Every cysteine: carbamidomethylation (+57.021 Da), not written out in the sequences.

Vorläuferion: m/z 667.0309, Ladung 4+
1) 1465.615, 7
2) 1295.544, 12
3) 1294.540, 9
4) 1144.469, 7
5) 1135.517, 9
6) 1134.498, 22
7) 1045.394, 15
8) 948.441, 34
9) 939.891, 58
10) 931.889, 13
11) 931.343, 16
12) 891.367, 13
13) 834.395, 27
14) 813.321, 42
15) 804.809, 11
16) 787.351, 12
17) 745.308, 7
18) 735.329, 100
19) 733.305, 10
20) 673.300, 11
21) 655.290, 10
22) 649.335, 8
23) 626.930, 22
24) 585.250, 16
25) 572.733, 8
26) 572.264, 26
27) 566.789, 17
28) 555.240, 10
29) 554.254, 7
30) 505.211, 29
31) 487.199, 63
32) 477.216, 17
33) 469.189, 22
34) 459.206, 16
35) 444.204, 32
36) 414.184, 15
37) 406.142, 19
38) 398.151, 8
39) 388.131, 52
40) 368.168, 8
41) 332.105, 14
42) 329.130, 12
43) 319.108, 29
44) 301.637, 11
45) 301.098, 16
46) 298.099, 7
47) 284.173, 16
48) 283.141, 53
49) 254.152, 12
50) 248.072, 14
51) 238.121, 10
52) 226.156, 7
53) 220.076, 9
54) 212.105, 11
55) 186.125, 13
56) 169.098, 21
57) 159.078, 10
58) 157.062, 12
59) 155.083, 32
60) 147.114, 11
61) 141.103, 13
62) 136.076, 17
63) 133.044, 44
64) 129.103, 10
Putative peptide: CSASVPANPGVCGNCGENVYQCHK
How sure: confident, 99%
Formula: C106H165N35O38S4; Mass error: +0.3 ppm; Intensity explained: 83%; Backbone bonds with an ion: 18 of 23; Order taken from the database: C1-S2, P6-A7, G10-V11, G13-N14, G16-E17
Peak identities:
147.114: y1
284.173: y2
444.204: y3
572.264: y4
735.329: y5
368.168: y5++
834.395: y6
948.441: y7
1134.498: y9
1294.540: y10
1465.615: y12
733.305: y12++
813.321: y13++
891.367: y15++
939.891: y16++
626.930: y16+++
248.072: b2
319.108: b3
406.142: b4
505.211: b5
673.300: b7
787.351: b8
129.103: y1-H2O
554.254: y4-H2O
555.240: y4-NH3
804.809: y13-NH3++
301.098: b3-H2O
388.131: b4-H2O
487.199: b5-H2O
655.290: b7-H2O
133.044: a1
220.076: a2
477.216: a5
141.103: int PA-CO
155.083: int PG
159.078: int SA
169.098: int PA
212.105: int NP
254.152: int PGV
283.141: int PAN
298.099: int CH
332.105: int CGN
414.184: int PGVC
585.250: int PGVCGN
136.076: imm. Y
1295.544: y10 isotope

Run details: Protease for the digest: trypsin. Instrument: Orbitrap Exploris 480 (fragmentation by HCD).